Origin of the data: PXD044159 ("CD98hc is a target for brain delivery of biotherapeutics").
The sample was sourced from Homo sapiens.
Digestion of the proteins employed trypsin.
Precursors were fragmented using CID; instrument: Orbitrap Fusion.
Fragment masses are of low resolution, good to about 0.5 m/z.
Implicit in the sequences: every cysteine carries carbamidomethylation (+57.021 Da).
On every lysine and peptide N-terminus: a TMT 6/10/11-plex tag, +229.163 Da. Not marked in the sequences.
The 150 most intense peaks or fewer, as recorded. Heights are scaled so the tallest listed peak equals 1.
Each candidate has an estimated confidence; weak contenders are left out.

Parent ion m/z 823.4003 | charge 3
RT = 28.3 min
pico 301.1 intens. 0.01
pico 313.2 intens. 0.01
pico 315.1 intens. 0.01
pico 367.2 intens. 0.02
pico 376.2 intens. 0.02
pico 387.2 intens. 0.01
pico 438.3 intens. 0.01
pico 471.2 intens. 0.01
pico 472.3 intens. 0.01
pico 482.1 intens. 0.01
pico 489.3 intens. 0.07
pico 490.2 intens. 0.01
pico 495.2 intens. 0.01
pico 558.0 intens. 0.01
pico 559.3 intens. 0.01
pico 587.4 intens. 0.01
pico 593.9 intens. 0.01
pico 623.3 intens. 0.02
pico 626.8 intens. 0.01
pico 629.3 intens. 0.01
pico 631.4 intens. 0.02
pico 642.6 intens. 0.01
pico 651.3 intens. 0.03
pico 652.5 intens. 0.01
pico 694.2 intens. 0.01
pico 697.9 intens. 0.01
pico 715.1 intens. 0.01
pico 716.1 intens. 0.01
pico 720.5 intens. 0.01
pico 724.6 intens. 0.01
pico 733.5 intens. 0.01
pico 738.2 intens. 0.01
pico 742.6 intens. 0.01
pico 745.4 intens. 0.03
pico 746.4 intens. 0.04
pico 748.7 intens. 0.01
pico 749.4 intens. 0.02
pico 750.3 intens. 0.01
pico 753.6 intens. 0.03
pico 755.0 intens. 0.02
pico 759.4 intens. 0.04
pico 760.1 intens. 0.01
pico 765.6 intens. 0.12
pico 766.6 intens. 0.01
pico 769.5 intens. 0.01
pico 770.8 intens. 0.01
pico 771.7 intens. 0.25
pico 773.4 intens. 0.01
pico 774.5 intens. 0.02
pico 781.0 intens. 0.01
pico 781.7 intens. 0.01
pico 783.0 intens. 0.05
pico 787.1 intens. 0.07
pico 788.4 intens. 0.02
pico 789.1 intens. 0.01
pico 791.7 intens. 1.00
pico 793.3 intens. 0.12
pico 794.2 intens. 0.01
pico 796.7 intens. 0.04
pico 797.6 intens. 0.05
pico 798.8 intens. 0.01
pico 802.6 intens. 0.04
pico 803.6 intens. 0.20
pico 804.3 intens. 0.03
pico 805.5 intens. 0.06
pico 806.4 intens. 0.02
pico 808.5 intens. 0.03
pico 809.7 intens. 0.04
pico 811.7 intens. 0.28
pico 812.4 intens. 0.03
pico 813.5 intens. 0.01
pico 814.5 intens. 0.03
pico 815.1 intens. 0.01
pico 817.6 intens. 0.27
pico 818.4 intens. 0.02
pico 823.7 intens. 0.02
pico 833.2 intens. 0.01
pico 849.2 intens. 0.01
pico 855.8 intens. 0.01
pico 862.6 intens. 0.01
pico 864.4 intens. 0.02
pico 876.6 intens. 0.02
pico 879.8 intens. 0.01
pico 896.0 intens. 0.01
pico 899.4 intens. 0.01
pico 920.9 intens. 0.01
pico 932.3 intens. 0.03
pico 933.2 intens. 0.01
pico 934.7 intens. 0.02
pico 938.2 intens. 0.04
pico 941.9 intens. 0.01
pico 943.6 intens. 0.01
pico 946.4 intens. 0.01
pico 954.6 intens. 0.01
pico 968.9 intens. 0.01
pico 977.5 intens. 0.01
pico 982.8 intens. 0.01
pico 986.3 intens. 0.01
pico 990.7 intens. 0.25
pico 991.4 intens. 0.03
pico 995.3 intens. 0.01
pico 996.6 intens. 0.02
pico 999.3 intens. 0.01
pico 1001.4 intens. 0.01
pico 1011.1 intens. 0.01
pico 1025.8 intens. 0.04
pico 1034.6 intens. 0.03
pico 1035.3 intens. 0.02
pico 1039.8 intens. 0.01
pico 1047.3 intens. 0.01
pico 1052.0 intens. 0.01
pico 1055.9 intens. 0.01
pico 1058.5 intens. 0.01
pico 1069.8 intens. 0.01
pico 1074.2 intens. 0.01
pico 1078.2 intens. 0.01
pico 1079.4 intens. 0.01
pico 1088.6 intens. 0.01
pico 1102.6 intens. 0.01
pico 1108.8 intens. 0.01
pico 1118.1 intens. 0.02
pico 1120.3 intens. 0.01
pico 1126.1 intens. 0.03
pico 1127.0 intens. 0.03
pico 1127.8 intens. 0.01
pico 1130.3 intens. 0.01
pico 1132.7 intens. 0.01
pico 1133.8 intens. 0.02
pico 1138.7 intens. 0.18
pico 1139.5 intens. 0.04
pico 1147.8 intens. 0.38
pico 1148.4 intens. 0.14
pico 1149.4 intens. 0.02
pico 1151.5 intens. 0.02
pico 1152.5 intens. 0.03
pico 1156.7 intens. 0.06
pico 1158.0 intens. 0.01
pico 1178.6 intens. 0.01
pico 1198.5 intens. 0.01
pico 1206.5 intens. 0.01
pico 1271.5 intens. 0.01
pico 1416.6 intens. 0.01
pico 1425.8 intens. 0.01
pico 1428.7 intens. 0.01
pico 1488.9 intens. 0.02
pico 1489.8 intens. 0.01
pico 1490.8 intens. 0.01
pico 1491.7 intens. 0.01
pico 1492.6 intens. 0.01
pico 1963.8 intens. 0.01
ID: ATATSCRPCPCPYIDASRR [90%]
Elemental formula: C98[13C]4H167N32[15N]O32S3; Explained intensity: 28%; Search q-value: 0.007; From protein: Basement membrane-specific heparan sulfate proteoglycan core protein (HSPG2, P98160); Position in protein: 806-824
Ion assignments: 765.6: b18+++ | 793.3: a6+ | 803.6: b6-H2O+ | 817.6: prec-H2O+++ | 990.7: b15++ | 1138.7: b18-H2O++ | 1147.8: b18++